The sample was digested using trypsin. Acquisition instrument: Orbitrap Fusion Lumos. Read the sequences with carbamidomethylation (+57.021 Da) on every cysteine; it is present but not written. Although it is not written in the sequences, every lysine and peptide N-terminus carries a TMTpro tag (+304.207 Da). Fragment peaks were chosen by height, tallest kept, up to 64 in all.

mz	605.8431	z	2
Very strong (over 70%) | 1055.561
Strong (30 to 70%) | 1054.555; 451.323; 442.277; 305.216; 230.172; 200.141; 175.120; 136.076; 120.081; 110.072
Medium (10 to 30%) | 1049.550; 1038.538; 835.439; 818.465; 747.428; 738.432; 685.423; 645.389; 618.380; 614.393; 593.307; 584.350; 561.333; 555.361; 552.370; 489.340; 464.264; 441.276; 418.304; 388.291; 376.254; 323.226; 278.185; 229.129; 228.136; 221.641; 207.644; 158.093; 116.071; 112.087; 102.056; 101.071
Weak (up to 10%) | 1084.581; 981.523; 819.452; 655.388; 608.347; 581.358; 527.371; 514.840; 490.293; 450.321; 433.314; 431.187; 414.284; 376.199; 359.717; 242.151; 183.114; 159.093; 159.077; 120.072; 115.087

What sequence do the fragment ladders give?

With m/z 605.8431 and charge 2+, the precursor has a neutral mass of 1209.672 Da.

The y-ion series, read from the C-terminus, with a start of 19.018 (water plus a proton):
y1 175.120: +156.102 = R
y(n) 464.264: +289.144 = a stretch of undetermined residues
y(n) 593.307: +129.043 = E
y(n) 835.439: +242.132 = a gap, perhaps E + L/I
MH+ minus the last y ion: 375.24 = A with the terminal +304.21

Reading the b ions from the N-terminus, with a proton (1.007) as the start:
b1 376.254: +375.247 = A with the terminal +304.21
b2 489.340: +113.086 = L/I
b3 618.380: +129.040 = E
b4 747.428: +129.048 = E
b5 818.465: +71.037 = A
End of the b ladder to MH+ - H2O: 374.20 = a stretch of undetermined residues

Joining the ladders at b 818.465 and y 175.120: 218.10 = a gap, perhaps A + F

From these steps alone: ALEEA[gap 218.10]R. Each L may be isoleucine.

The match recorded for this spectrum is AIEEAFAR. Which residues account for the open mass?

FA weighs 218.106, for the gap of 218.10.
The peptide's calculated mass is 1209.668 Da.

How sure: 98%
Marked peaks: y1 (175.120); y4 (464.264); y5 (593.307); y7 (835.439); b1 (376.254); b2 (489.340); b3 (618.380); b4 (747.428); b5 (818.465); y1-NH3 (158.093); y2-NH3 (229.129); y3-NH3 (376.199); imm. E (102.056); imm. R-NH3 (112.087); imm. F (120.081); cleaved tag (305.216)